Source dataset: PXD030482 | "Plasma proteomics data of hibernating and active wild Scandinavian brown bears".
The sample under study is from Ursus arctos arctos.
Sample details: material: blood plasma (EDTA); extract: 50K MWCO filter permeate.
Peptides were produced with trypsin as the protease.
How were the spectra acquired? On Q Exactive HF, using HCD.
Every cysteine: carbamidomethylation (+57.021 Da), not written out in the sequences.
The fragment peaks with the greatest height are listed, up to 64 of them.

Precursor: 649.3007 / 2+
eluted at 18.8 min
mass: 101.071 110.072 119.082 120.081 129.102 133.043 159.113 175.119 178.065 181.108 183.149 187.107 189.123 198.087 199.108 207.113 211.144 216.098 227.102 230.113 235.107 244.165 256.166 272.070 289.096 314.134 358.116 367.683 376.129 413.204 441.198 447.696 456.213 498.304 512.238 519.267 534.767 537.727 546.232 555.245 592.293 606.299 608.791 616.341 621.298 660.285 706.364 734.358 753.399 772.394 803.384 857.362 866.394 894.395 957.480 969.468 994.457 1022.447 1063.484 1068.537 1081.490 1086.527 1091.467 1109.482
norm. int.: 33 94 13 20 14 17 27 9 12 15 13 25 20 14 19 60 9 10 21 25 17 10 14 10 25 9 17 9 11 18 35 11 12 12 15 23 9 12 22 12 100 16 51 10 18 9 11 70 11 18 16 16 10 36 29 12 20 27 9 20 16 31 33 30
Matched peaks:
- imm Q, 101.071
- imm F, 120.081
- imm C(cam), 133.043
- y2, 189.123
- a2, 207.113
- b2, 235.107
- internal-SQC-H2O, 358.116
- b6++, 367.683
- internal-SQC, 376.129
- b7++, 447.696
- b4, 519.267
- y5-H2O, 546.232
- b9++, 555.245
- b5, 606.299
- a6, 706.364
- b6, 734.358
- a7, 866.394
- b7, 894.395
- a8, 994.457
- b8, 1022.447
- y9, 1063.484
- a9, 1081.490
- b9-H2O, 1091.467
- b9, 1109.482
Hits: {"SFQRSQCQSVA": "99%"}
Calculated mass: 1296.5881 Da | Share of listed intensity explained: 39% | Cleavages seen: 7 of 10 | Measured neutral mass: 1296.587 Da | Residues whose order the peaks leave open: S1-F2, Q3-R4, V10-A11